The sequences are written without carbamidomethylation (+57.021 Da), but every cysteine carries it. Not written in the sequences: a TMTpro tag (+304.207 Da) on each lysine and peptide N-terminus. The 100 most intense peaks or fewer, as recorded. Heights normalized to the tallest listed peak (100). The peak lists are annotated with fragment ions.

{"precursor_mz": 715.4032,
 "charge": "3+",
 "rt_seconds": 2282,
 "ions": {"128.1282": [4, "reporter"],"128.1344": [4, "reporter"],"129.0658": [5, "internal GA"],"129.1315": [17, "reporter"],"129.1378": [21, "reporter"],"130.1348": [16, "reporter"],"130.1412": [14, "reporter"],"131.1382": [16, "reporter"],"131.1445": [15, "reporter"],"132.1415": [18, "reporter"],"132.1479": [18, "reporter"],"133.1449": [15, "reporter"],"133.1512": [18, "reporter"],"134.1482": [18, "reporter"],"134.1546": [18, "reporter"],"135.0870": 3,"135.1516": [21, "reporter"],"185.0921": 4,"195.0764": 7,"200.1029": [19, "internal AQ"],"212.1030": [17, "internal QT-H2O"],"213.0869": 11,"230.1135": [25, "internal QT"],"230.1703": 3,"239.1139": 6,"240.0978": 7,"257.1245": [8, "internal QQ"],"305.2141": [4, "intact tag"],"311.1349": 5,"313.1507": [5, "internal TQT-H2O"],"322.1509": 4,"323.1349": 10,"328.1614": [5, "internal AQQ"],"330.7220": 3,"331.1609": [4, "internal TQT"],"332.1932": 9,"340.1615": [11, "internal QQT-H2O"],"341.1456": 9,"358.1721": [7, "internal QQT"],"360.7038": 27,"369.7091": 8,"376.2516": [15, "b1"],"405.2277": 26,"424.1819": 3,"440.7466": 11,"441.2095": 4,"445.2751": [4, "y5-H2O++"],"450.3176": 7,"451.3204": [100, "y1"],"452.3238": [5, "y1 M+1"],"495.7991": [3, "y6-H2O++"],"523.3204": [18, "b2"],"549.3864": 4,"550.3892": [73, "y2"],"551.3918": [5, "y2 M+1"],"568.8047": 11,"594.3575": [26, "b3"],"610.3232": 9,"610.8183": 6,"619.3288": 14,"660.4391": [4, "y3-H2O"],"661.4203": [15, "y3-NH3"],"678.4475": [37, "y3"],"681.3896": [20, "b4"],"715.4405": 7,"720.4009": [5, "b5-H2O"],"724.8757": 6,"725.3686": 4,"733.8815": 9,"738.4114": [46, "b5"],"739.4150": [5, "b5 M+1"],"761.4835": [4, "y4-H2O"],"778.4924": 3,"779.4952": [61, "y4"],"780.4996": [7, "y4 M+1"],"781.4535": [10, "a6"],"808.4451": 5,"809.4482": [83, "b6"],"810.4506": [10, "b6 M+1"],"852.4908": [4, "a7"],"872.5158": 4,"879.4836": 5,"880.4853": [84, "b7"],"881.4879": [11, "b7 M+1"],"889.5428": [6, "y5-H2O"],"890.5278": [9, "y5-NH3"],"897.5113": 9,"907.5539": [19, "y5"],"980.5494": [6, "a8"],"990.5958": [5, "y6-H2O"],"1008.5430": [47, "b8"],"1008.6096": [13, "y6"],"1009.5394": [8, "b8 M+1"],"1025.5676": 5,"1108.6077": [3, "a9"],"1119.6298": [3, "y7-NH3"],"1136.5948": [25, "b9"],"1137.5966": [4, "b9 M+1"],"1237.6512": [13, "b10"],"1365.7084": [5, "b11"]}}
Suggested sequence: AFASGAAQQTQTQVK
Estimated confidence: almost certain
Alternative assignments: none in contention
Mods: only the fixed ones; Elemental formula: C81[13C]14H156N22[15N]4O29; Calculated monoisotopic mass: 2143.1883 Da; Precursor mass error: -0.2 ppm; Intensity explained: 81%; Bonds covered: 14 of 14; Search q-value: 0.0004; From protein: Synergin gamma (Synrg, Q5SV85); Protein positions: 589-603; Taxon: Mus musculus; Peptide ends: one end was not made by the enzyme; Residues whose order the peaks leave open: none

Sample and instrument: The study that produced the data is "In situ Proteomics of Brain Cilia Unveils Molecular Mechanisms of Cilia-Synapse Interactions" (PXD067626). The sample was sourced from Mus musculus. Sample conditions: extract: streptavidin-enriched biotinylated proteins; fraction: fraction 9. Proteins were cut into peptides with trypsin. The fragmentation method was HCD.